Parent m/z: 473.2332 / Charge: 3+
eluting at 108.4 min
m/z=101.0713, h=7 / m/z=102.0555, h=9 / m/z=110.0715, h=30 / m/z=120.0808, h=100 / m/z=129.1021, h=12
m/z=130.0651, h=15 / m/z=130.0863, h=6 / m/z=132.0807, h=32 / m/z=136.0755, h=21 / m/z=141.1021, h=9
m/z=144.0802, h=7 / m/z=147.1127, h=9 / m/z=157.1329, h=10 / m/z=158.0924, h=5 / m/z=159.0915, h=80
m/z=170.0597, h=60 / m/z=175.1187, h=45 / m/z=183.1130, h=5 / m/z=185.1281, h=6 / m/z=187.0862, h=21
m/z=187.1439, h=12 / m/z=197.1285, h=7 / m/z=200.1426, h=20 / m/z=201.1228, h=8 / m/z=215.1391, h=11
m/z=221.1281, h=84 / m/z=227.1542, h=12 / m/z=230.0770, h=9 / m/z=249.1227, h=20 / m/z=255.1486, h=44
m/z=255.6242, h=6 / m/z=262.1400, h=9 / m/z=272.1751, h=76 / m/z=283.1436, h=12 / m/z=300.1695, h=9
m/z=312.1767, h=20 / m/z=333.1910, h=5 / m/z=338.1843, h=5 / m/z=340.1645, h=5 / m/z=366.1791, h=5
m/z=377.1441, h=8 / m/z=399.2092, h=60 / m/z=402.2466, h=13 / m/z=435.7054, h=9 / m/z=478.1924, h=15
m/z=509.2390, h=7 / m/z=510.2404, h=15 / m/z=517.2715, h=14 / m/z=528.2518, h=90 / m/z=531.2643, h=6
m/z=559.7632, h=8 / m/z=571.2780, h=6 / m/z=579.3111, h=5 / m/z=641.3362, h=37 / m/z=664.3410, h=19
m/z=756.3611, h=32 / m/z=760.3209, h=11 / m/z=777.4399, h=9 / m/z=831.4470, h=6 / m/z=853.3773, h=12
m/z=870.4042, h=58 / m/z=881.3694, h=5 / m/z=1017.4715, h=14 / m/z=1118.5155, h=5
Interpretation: WITFNDIESHR
Confidence in the match: 0.75
Could also be: WITFNDLESHR [0.20]
Mass alone cannot separate the I and L versions.
Neutral mass: 1416.678 Da
Annotated peaks, assuming the first: 102.0555 = immonium E, 110.0715 = immonium H, 120.0808 = immonium F, 158.0924 = y1-17, 159.0915 = immonium W, 175.1187 = y1, 187.1439 = internal-IT-28, 197.1285 = internal-IT-18, 215.1391 = internal-IT, 221.1281 = internal-TF-28, 230.0770 = internal-ND, 249.1227 = internal-TF, 255.6242 = y4-18^2, 272.1751 = a2, 300.1695 = b2, 312.1767 = y2, 377.1441 = internal-FND, 399.2092 = y3, 435.7054 = y7^2, 478.1924 = internal-TFND, 509.2390 = y8^2, 510.2404 = y4-18, 528.2518 = y4, 559.7632 = y9^2, 641.3362 = y5, 756.3611 = y6, 760.3209 = b6-17, 853.3773 = y7-17, 870.4042 = y7, 1017.4715 = y8, 1118.5155 = y9

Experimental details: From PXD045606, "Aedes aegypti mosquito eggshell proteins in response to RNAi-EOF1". Source species: Aedes aegypti aegypti. Recorded for this sample: material: eggshell from mature ovarian follicles; extract: 6 M guanidine hydrochloride extraction, gel band; time: 4 days after blood meal. Digested with trypsin. MS used: Q Exactive Plus.